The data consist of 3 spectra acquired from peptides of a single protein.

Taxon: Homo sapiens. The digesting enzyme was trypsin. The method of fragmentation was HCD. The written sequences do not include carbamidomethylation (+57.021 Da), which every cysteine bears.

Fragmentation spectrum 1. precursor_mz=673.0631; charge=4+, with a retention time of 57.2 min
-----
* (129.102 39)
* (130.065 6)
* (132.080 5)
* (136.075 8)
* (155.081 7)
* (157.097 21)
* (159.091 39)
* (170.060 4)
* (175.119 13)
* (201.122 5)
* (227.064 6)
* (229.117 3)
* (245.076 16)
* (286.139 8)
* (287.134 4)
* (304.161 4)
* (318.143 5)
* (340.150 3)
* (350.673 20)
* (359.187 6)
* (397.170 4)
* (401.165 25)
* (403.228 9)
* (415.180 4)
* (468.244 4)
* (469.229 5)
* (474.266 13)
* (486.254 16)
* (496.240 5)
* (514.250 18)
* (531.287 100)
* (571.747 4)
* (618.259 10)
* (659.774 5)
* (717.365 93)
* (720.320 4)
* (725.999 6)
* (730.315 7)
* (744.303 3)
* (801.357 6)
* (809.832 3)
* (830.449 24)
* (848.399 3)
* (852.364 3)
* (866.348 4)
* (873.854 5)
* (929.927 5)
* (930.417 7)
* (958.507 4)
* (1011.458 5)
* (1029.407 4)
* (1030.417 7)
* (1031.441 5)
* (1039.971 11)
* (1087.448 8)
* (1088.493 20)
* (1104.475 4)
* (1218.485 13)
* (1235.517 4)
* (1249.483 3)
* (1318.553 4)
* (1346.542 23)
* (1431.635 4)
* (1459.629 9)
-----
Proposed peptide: GVEDIPGYYYRDDGMQIWGAVER, 0.99
What each peak is:
-----
* (129.102 39) (a2)
* (130.065 6) (?)
* (132.080 5) (?)
* (136.075 8) (imm Y)
* (155.081 7) (PG internal)
* (157.097 21) (b2)
* (159.091 39) (imm W)
* (170.060 4) (?)
* (175.119 13) (y1)
* (201.122 5) (VE-CO internal)
* (227.064 6) (ED-H2O internal)
* (229.117 3) (VE internal)
* (245.076 16) (ED internal)
* (286.139 8) (b3)
* (287.134 4) (y2-NH3)
* (304.161 4) (y2)
* (318.143 5) (PGY internal)
* (340.150 3) (?)
* (350.673 20) (y6-NH3²⁺)
* (359.187 6) (y6²⁺)
* (397.170 4) (?)
* (401.165 25) (b4)
* (403.228 9) (y3)
* (415.180 4) (?)
* (468.244 4) (?)
* (469.229 5) (?)
* (474.266 13) (y4)
* (486.254 16) (a5)
* (496.240 5) (b5-H2O)
* (514.250 18) (b5)
* (531.287 100) (y5)
* (571.747 4) (?)
* (618.259 10) (?)
* (659.774 5) (?)
* (717.365 93) (y6)
* (720.320 4) (?)
* (725.999 6) (y18³⁺)
* (730.315 7) (?)
* (744.303 3) (?)
* (801.357 6) (?)
* (809.832 3) (?)
* (830.449 24) (y7)
* (848.399 3) (y14²⁺)
* (852.364 3) (?)
* (866.348 4) (?)
* (873.854 5) (?)
* (929.927 5) (y15²⁺)
* (930.417 7) (?)
* (958.507 4) (y8)
* (1011.458 5) (y16²⁺)
* (1029.407 4) (?)
* (1030.417 7) (?)
* (1031.441 5) (?)
* (1039.971 11) (y17²⁺)
* (1087.448 8) (?)
* (1088.493 20) (y18²⁺)
* (1104.475 4) (?)
* (1218.485 13) (?)
* (1235.517 4) (?)
* (1249.483 3) (?)
* (1318.553 4) (?)
* (1346.542 23) (?)
* (1431.635 4) (?)
* (1459.629 9) (?)
-----

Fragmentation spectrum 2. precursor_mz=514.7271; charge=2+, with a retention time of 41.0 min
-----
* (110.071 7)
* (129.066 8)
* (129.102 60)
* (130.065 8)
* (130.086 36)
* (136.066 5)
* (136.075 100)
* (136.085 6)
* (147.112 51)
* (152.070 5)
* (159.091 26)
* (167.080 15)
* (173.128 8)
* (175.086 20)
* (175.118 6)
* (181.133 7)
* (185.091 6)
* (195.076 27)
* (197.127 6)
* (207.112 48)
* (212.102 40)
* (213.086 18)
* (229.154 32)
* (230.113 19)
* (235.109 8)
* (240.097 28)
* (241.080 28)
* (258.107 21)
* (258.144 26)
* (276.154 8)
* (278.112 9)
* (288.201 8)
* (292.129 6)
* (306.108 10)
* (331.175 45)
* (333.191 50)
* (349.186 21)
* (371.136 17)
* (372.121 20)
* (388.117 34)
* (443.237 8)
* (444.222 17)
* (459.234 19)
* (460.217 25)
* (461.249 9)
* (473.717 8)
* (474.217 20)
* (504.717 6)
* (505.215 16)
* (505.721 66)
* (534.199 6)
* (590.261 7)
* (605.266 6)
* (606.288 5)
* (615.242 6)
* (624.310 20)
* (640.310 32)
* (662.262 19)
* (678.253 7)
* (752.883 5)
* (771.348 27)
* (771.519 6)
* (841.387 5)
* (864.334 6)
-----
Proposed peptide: QEM(ox)YQWK, 0.99
What each peak is:
-----
* (110.071 7) (?)
* (129.066 8) (?)
* (129.102 60) (y1-H2O)
* (130.065 8) (?)
* (130.086 36) (y1-NH3)
* (136.066 5) (?)
* (136.075 100) (imm Y)
* (136.085 6) (?)
* (147.112 51) (y1)
* (152.070 5) (?)
* (159.091 26) (imm W)
* (167.080 15) (?)
* (173.128 8) (?)
* (175.086 20) (?)
* (175.118 6) (?)
* (181.133 7) (?)
* (185.091 6) (?)
* (195.076 27) (?)
* (197.127 6) (?)
* (207.112 48) (?)
* (212.102 40) (?)
* (213.086 18) (?)
* (229.154 32) (?)
* (230.113 19) (a2)
* (235.109 8) (?)
* (240.097 28) (b2-H2O)
* (241.080 28) (b2-NH3)
* (258.107 21) (b2)
* (258.144 26) (?)
* (276.154 8) (?)
* (278.112 9) (?)
* (288.201 8) (?)
* (292.129 6) (YQ internal)
* (306.108 10) (?)
* (331.175 45) (?)
* (333.191 50) (y2)
* (349.186 21) (?)
* (371.136 17) (?)
* (372.121 20) (?)
* (388.117 34) (b3-NH3)
* (443.237 8) (y3-H2O)
* (444.222 17) (y3-NH3)
* (459.234 19) (?)
* (460.217 25) (?)
* (461.249 9) (y3)
* (473.717 8) (?)
* (474.217 20) (?)
* (504.717 6) (?)
* (505.215 16) (?)
* (505.721 66) (precursor-H2O²⁺)
* (534.199 6) (?)
* (590.261 7) (?)
* (605.266 6) (?)
* (606.288 5) (?)
* (615.242 6) (?)
* (624.310 20) (y4)
* (640.310 32) (?)
* (662.262 19) (?)
* (678.253 7) (b5-H2O)
* (752.883 5) (?)
* (771.348 27) (y5)
* (771.519 6) (?)
* (841.387 5) (?)
* (864.334 6) (b6-H2O)
-----

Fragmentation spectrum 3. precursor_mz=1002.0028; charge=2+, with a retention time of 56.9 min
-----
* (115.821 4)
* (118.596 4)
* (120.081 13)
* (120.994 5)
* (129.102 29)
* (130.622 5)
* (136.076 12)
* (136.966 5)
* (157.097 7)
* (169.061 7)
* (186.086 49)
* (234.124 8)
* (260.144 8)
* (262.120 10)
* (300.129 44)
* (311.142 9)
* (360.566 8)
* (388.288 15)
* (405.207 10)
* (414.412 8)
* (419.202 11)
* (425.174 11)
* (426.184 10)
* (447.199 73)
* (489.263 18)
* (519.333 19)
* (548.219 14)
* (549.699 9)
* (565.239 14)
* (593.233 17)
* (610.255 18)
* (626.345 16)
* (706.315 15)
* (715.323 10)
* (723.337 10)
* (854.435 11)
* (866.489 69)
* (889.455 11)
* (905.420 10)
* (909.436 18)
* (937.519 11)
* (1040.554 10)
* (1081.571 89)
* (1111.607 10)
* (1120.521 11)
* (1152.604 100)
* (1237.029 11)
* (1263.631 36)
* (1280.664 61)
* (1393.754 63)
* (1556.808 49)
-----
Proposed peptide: NANFYLQAGSAFAEMKIK, 0.99
What each peak is:
-----
* (115.821 4) (?)
* (118.596 4) (?)
* (120.081 13) (imm F)
* (120.994 5) (?)
* (129.102 29) (y1-H2O)
* (130.622 5) (?)
* (136.076 12) (imm Y)
* (136.966 5) (?)
* (157.097 7) (?)
* (169.061 7) (b2-NH3)
* (186.086 49) (b2)
* (234.124 8) (NF-CO internal)
* (260.144 8) (MK internal)
* (262.120 10) (NF internal)
* (300.129 44) (b3)
* (311.142 9) (?)
* (360.566 8) (?)
* (388.288 15) (y3)
* (405.207 10) (?)
* (414.412 8) (?)
* (419.202 11) (a4)
* (425.174 11) (?)
* (426.184 10) (?)
* (447.199 73) (b4)
* (489.263 18) (?)
* (519.333 19) (y4)
* (548.219 14) (?)
* (549.699 9) (?)
* (565.239 14) (?)
* (593.233 17) (b5-NH3)
* (610.255 18) (b5)
* (626.345 16) (?)
* (706.315 15) (b6-NH3)
* (715.323 10) (?)
* (723.337 10) (b6)
* (854.435 11) (?)
* (866.489 69) (y7)
* (889.455 11) (?)
* (905.420 10) (b8-NH3)
* (909.436 18) (?)
* (937.519 11) (y8)
* (1040.554 10) (?)
* (1081.571 89) (y10)
* (1111.607 10) (?)
* (1120.521 11) (b11-NH3)
* (1152.604 100) (y11)
* (1237.029 11) (?)
* (1263.631 36) (y12-NH3)
* (1280.664 61) (y12)
* (1393.754 63) (y13)
* (1556.808 49) (y14)
-----

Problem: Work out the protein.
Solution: Polyunsaturated fatty acid lipoxygenase ALOX15B (ALOX15B, O15296).

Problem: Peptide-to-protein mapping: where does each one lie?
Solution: QEMYQWK (146-152), NANFYLQAGSAFAEMKIK (181-198), GVEDIPGYYYRDDGMQIWGAVER (464-486).

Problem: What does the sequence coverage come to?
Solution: 7% of the protein: 48 of 676 residues.